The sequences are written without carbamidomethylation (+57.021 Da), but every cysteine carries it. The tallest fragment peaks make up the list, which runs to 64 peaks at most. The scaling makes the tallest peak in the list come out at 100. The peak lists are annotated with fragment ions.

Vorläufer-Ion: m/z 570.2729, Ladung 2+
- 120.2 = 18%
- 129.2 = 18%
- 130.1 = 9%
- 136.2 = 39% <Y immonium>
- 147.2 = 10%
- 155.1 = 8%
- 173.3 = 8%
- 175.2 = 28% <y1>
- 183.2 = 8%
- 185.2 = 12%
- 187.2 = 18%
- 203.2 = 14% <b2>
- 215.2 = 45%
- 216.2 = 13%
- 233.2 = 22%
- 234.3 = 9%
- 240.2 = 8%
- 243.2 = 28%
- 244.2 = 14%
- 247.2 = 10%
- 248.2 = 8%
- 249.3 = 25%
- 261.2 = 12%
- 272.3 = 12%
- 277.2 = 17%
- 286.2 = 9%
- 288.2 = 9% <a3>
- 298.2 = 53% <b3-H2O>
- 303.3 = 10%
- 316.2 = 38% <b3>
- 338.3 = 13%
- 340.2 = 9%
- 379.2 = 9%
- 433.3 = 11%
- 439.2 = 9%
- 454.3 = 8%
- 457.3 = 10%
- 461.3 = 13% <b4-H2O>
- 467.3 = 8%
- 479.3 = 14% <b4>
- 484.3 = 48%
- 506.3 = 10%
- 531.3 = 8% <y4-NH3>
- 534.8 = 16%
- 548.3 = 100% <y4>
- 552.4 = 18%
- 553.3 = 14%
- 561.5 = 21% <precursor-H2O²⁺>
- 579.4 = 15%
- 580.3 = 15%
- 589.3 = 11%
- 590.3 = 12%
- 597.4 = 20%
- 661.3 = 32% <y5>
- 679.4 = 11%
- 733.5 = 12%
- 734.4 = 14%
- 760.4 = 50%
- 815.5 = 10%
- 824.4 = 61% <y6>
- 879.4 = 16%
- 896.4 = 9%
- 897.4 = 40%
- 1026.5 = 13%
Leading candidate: DSIYIPM[+15.9949]ER
How sure: near certain, 99%
Could also be: none
Monoisotopic mass: 1138.5329 Da
Matched intensity: 35%
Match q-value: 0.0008
Precursor neutral mass: 1138.531 Da
Residues whose order the peaks leave open: D1-S2, P6-E8

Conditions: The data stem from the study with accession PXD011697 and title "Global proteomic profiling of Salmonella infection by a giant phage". Sample species: Salmonella phage SPN3US. Sample details: material: cells; medium: M9CA medium with glucose. Enzymatic digestion was performed using trypsin. For these measurements the instrument was Orbitrap Fusion Lumos. Fragments were measured at unit resolution, so match them within 0.5 m/z.